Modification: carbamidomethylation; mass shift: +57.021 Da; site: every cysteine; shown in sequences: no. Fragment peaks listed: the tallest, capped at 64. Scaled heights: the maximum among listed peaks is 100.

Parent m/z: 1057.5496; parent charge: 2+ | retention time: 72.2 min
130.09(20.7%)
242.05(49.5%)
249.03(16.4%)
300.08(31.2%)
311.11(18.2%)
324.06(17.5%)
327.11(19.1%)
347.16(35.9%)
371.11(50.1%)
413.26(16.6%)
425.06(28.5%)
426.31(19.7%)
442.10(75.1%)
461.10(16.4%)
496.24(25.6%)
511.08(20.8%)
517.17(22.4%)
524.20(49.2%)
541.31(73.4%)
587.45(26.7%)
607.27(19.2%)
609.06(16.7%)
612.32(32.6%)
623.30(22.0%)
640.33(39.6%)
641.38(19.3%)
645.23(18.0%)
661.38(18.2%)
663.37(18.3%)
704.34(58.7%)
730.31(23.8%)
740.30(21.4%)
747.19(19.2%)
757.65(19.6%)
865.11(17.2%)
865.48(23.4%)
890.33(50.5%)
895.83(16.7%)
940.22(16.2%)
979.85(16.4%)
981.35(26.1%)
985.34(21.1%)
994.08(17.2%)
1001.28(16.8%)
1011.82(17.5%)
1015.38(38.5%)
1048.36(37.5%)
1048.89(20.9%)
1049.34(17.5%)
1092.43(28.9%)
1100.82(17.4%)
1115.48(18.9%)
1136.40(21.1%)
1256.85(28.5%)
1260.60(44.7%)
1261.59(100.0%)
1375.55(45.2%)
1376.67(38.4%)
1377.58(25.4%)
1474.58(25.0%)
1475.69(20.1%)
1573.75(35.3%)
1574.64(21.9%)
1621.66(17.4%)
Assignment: QLEAVVVDPASDWPLFAEK [high]
Mods: none
Elemental formula: C98H148N22O30
Precursor mass error: +5.4 ppm
Explained intensity: 51%
Observed mass: 2113.085 Da
Annotated peaks:
| m/z | ion |
|---|---|
| 130.09 | y_1-NH3 |
| 242.05 | b_2 |
| 347.16 | y_3 |
| 371.11 | b_3 |
| 425.06 | b_4-NH3 |
| 442.10 | b_4 |
| 524.20 | b_5-NH3 |
| 541.31 | b_5 |
| 607.27 | y_5 |
| 612.32 | a_6 |
| 623.30 | b_6-NH3 |
| 640.33 | b_6 |
| 641.38 | b_6 13C |
| 704.34 | y_6 |
| 890.33 | y_7 |
| 1048.36 | precursor-H2O++ |
| 1092.43 | y_9 |
| 1260.60 | y_11 |
| 1375.55 | y_12 |
| 1376.67 | y_12 13C |
| 1474.58 | y_13 |
| 1475.69 | y_13 13C |
| 1573.75 | y_14 |
| 1574.64 | y_14 13C |

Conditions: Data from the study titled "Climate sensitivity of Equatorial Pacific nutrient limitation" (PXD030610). 100–120 l seawater filtered on 3 µm and 0.2 µm filters; SDS/HEPES extraction, magnetic bead (SP3) cleanup, trypsin digestion; C18 nanoLC, 100-min gradient, Orbitrap Fusion DDA with ion-trap MS/MS; label-free spectral counting. Experimental condition: organism: marine plankton community; material: filtered near-surface seawater particles. Digestion was done with trypsin. The instrument in this experiment was Orbitrap Fusion. Fragment masses are of low resolution, good to about 0.5 m/z.